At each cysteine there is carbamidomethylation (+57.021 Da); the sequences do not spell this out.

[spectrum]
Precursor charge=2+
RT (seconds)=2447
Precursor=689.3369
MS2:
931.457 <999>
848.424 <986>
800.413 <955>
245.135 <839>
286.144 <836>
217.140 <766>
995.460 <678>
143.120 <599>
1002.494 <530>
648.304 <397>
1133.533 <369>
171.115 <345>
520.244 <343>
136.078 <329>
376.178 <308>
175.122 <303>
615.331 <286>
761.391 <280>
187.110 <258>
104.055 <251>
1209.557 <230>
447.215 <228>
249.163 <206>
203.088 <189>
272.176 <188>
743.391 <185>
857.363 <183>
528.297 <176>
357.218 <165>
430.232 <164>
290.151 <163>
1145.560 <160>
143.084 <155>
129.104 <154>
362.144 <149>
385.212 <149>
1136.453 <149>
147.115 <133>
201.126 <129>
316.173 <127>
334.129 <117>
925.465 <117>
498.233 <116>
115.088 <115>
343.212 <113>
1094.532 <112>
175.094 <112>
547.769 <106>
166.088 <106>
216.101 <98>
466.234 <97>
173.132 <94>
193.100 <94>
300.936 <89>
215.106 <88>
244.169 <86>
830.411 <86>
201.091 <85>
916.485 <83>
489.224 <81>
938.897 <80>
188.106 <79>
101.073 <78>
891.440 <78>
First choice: MLMAMGQSGQAPR [0.99]
Modified residues: none; Formula: C55H96N18O17S3; Monoisotopic mass: 1376.6363 Da; Error: +16.6 ppm; Explained intensity: 42%; Cleavages seen: 10 of 12; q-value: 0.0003
Peak labels: {"y(1) +R": 175.122, "y(2) +P": 272.176, "y(3) +A": 343.212, "y(5) +GQ": 528.297, "y(6) +S": 615.331, "y(7) +Q": 743.391, "y(8) +G": 800.413, "y(9) +M": 931.457, "y(9)²⁺": 466.234, "y(10) +A": 1002.494, "y(11) +M": 1133.533, "b(2) +ML": 245.135, "b(3) +M": 376.178, "b(4) +A": 447.215, "a(2)": 217.140, "int LMA": 316.173, "int MAM": 334.129, "Q immonium": 101.073, "M immonium": 104.055}
Another precursor seems to contribute: GIDVM[+15.9949]SLQTEDR [z=2] - b(2) 171.115, b(3) 286.144, y(2) 290.151, b(4) 385.212, y(4) 520.244, y(5) 648.304, y(6) 761.391, y(7) 848.424, y(8) 995.460, y(9) 1094.532, y(10) 1209.557

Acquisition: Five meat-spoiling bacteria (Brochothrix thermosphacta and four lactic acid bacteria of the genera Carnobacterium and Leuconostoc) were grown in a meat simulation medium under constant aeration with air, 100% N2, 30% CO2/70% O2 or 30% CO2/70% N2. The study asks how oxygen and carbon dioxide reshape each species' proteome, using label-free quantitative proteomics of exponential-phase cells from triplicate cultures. Recorded for this sample: material: bacterial cells; medium: meat simulation medium; time: exponential growth phase. For digestion, trypsin was used. Instrument and fragmentation method: Q Exactive HF-X, HCD.